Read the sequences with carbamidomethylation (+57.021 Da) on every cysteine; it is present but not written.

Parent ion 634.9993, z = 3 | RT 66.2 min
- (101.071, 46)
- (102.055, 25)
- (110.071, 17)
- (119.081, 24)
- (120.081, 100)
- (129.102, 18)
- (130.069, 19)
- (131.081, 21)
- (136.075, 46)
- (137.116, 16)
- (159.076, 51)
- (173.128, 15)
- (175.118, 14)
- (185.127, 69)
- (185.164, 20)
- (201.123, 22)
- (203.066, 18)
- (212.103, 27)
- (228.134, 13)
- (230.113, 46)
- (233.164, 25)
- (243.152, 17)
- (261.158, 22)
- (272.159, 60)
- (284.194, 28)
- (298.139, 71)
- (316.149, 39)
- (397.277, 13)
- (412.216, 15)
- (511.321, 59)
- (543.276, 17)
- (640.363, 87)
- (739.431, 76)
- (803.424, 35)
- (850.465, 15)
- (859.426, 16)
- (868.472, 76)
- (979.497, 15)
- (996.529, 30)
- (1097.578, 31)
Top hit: TGLFSATQTQEVENLVR[Label:13C(6)15N(4)] (near certain, 99%)
Chemical formula: C75[13C]6H133N19[15N]4O29
Precursor error: +2.0 ppm
Bonds covered: 11 of 16
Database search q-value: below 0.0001
From protein: ATP-dependent RNA helicase DDX55 (DDX55, Q8NHQ9)
Taxon: Homo sapiens
Neutral mass: 1901.976 Da
Order not fixed by the main ion series: T1-G2, F4-Q8
Assigned peaks: imm. Q at 101.071 | imm. E at 102.055 | imm. F at 120.081 | a2 at 131.081 | b2 at 159.076 | y1 at 185.127 | TQ-H2O internal at 212.103 | NL internal at 228.134 | TQ internal at 230.113 | LF-CO internal at 233.164 | LF internal at 261.158 | b3 at 272.159 | y2 at 284.194 | y3 at 397.277 | y4 at 511.321 | y5 at 640.363 | y6 at 739.431 | y7-H2O at 850.465 | y7 at 868.472 | y8-NH3 at 979.497 | y8 at 996.529 | y9 at 1097.578

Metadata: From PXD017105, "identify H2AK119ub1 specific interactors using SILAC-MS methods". The sample derives from Homo sapiens. The sample: strain: HEK293T; material: nuclear extract pull-down; extract: mononucleosome pull-down, in-gel digest; bait: H2AK119ub1 mononucleosome and unmodified H2A mononucleosome mixed. Enzyme: trypsin. For these measurements the instrument was Q Exactive and fragmentation was done by HCD.